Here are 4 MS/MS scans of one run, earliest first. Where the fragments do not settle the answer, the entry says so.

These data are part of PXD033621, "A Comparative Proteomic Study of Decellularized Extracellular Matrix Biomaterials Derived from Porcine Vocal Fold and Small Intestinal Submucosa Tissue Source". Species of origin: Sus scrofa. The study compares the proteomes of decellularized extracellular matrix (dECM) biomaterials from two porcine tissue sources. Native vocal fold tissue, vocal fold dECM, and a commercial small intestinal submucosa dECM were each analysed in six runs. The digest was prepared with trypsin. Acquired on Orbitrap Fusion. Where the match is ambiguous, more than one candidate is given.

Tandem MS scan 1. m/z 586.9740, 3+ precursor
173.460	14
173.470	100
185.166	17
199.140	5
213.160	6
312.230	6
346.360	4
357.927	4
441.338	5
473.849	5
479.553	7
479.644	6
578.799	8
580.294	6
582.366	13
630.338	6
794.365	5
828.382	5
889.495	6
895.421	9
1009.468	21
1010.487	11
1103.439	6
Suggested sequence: VIVVGNPANTNC[Carboxymethyl]LTASK
Posterior probability: 90%
Alternative assignments: none in contention
Molecular formula: C74H127N21O26S
Marked peaks: 794.37 y7, 895.42 y8, 1009.47 y9, 213.16 b2, 312.23 b3, 582.37 b6, 185.17 a2

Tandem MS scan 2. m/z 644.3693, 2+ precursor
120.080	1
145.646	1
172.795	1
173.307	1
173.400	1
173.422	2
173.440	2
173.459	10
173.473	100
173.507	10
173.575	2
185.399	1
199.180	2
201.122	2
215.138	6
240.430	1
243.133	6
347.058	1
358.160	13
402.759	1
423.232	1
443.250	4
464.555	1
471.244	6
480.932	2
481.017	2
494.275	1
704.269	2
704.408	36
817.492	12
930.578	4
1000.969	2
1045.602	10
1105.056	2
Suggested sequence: LEDILPLAFTR
Posterior probability: 99%
Alternative assignments: none in contention
Molecular formula: C60H98N14O17
Marked peaks: 423.23 y3, 494.28 y4, 704.41 y6, 817.49 y7, 930.58 y8, 1045.60 y9, 243.13 b2, 358.16 b3, 471.24 b4, 215.14 a2, 443.25 a4, 120.08 immonium F

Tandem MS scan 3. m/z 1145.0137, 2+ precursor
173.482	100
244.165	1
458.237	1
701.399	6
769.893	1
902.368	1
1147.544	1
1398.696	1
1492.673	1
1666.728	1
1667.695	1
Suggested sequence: AVASFFSSSC[Carboxymethyl]VPC[Carboxymethyl]ADPVNFPK
Posterior probability: 60%
Alternative assignments: none in contention
Marked peaks: 244.17 y2, 701.40 y6, 1492.67 y13, 1666.73 y15, 458.24 b5-H2O, 1667.70 b16-H2O

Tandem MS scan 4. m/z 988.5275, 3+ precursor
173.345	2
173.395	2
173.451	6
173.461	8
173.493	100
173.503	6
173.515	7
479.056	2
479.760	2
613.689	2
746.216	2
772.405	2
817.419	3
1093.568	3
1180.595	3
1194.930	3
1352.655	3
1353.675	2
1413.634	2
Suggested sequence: LSKEETVLATVQALQTASYLSQQADLR
Posterior probability: 60%
Alternative assignments: none in contention
Marked peaks: 817.42 y7, 1093.57 y9, 1180.60 y10, 1352.66 y12